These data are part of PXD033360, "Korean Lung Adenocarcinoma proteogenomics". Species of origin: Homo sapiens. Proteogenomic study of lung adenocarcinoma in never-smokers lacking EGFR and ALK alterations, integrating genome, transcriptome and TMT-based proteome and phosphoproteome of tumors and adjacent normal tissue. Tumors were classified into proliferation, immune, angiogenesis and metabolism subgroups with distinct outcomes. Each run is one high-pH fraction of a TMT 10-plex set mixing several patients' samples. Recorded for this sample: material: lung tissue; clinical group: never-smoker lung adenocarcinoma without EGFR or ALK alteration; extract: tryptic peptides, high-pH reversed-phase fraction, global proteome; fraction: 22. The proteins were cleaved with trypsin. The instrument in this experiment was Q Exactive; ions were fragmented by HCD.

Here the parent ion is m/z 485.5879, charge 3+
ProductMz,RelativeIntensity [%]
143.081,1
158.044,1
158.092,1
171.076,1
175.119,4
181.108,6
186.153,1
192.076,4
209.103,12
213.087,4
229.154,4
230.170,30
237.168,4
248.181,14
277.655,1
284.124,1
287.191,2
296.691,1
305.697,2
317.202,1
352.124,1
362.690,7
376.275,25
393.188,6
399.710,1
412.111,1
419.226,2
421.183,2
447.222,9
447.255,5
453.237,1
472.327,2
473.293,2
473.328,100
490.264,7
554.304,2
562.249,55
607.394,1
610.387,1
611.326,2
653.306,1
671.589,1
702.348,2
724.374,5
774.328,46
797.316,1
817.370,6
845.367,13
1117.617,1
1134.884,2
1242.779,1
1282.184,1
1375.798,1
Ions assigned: internal AH-CO (181.108); internal AH (209.103); internal DP (213.087); whole tag (230.170); y2++ (237.168); internal PDA (284.124); b1+ (287.191); y3++ (305.697); y1+ (376.275); a2+ (419.226); internal PDAH (421.183); b2+ (447.222); y6++ (447.255); y2+ (473.328); b3+ (562.249); y3+ (610.387); b5+ (774.328); a6+ (817.370); b6+ (845.367)
Interpretation: (+229.16)-GC(+57.02)DPDAHPK(+229.16) - 99%
Mods: a TMT 6/10/11-plex tag on the N-terminus, carbamidomethylation on C2 and a TMT 6/10/11-plex tag on K9 | Chemical formula: C56[13C]8H101N15[15N]2O19S | Precursor mass error: +2.0 ppm | Share of listed intensity explained: 79% | Bond coverage: 7 of 8 | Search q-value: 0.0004 | Measured neutral mass: 1453.742 Da